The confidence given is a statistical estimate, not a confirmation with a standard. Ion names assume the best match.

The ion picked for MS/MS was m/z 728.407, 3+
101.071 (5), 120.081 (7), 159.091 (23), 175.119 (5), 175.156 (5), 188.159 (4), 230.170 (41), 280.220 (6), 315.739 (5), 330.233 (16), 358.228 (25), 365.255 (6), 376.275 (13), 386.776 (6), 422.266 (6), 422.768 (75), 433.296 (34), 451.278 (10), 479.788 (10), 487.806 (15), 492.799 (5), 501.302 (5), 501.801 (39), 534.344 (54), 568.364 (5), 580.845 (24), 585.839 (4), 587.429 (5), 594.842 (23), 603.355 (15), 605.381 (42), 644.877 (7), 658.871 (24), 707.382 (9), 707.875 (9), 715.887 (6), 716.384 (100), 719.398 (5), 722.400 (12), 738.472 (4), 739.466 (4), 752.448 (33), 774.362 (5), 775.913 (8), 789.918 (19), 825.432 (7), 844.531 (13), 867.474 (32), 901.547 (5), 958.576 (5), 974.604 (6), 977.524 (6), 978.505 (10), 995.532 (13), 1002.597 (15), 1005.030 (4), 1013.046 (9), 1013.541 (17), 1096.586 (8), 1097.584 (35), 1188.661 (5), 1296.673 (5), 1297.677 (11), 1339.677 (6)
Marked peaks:
376.28 → y1
433.30 → y2
534.34 → y3
605.38 → y4
752.45 → y5
867.47 → y6
995.53 → y7
1339.68 → y10
587.43 → b1
365.26 → b3^2
844.53 → b4
422.77 → b4^2
901.55 → b5
451.28 → b5^2
1002.60 → b6
501.80 → b6^2
594.84 → b7^2
658.87 → b8^2
716.38 → b9^2
789.92 → b10^2
825.43 → b11^2
977.52 → y7-18
978.51 → y7-17
492.80 → b6-18^2
585.84 → b7-18^2
707.38 → b9-18^2
707.88 → b9-17^2
974.60 → a6
722.40 → precursor-18^3
101.07 → immonium Q
120.08 → immonium F
159.09 → immonium W
230.17 → cleaved tag
Peptide matches: {"(tmt)-K(tmt)AADGTWQDFATGK(tmt)": "confident, 99%"}
Intensity explained: 71%; Backbone bonds with an ion: 12 of 13; Protein: Transthyretin (TTR, P27731); Position in protein: 58-71; Species: Gallus gallus; Precursor neutral mass: 2182.199 Da

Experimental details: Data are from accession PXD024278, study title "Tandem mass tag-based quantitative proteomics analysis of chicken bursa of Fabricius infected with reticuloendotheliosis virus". This one is from Gallus gallus. Experimental condition: strain: specific-pathogen-free chicken; material: bursa of Fabricius; fraction: 5. Digested with trypsin. The peptide ions were fragmented by HCD; the mass spectrometer was Q Exactive Plus.